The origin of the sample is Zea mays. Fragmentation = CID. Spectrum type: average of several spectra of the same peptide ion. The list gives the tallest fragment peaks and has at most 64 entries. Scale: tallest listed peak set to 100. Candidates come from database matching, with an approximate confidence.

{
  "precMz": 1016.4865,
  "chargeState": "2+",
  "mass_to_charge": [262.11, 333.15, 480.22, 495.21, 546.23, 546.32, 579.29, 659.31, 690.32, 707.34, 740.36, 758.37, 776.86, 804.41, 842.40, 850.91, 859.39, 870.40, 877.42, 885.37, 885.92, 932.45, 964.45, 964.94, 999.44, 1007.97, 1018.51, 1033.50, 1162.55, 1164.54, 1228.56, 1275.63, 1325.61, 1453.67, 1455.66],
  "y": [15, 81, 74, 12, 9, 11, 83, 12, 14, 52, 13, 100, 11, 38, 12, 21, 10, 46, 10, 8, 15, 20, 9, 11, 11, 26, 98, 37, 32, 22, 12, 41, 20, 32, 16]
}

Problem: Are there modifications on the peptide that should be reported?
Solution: Negative.

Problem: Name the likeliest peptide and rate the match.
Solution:
1. NFAFVQYETQEEASAAVK | 99%

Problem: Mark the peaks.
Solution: 579.29 b5; 333.15 b3; 480.22 b4; 707.34 b6; 870.40 b7; 804.41 y8; 1033.50 y10; 1162.55 y11; 1453.67 y13; 1007.97 prec-NH3²⁺; 932.45 y9; 1325.61 y12; 262.11 b2; 885.92 y16²⁺; 690.32 b6-NH3; 842.40 a7; 1228.56 b10; 776.86 y14²⁺; 999.44 b8; 546.32 y6; 877.42 y16-NH3²⁺